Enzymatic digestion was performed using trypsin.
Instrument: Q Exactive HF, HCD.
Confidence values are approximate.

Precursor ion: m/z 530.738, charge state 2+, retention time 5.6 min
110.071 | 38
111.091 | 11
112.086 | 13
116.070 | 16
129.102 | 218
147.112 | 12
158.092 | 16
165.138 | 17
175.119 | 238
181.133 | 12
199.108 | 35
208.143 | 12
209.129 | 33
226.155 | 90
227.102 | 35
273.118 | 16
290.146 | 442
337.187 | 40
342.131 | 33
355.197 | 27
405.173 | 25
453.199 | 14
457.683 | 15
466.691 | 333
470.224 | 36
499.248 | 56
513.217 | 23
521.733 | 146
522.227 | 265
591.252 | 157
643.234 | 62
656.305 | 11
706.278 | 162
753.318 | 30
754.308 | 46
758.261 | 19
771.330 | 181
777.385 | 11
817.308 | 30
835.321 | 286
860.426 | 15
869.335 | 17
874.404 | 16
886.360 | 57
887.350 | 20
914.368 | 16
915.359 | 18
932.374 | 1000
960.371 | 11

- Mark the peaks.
  y(1)+ at 175.119, y(2)+ at 290.146, y(3)+ at 405.173, y(4)+ at 591.252, y(5)+ at 706.278, y(6)+ at 835.321, y(7)+ at 932.374, y(7)++ at 466.691, b(2)+ at 226.155, b(3)+ at 355.197, b(4)+ at 470.224, b(5)+ at 656.305, b(6)+ at 771.330, b(7)+ at 886.360, y(1)-NH3+ at 158.092, y(2)-NH3+ at 273.118, y(6)-H2O+ at 817.308, y(7)-H2O+ at 914.368, y(7)-H2O++ at 457.683, b(2)-H2O+ at 208.143, b(2)-NH3+ at 209.129, b(3)-H2O+ at 337.187, b(4)-NH3+ at 453.199, b(4)-NH3++ at 227.102, b(6)-H2O+ at 753.318, b(6)-NH3+ at 754.308, b(7)-NH3+ at 869.335, precursor-H2O++ at 521.733, precursor-NH3++ at 522.227, internal PED at 342.131, internal PEDWD at 643.234, internal PEDWDD at 758.261, R-NH3 immonium at 112.086

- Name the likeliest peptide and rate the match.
  KPEDWDDR (confident, 99%)

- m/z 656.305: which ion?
  m/z 656.305 = b(5)+; the first 5 residues (KPEDW), charge 1+.

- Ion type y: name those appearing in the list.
  y1, y2, y3, y4, y5, y6 and y7.

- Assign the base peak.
  What appears at m/z 932.374 is y(7)+, namely the last 7 residues (PEDWDDR), charge 1+.

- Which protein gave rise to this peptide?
  Calreticulin (F2P81_005685, A0A6A4T7X5), residues 216 to 223; it is shared, with other genes numbering 5.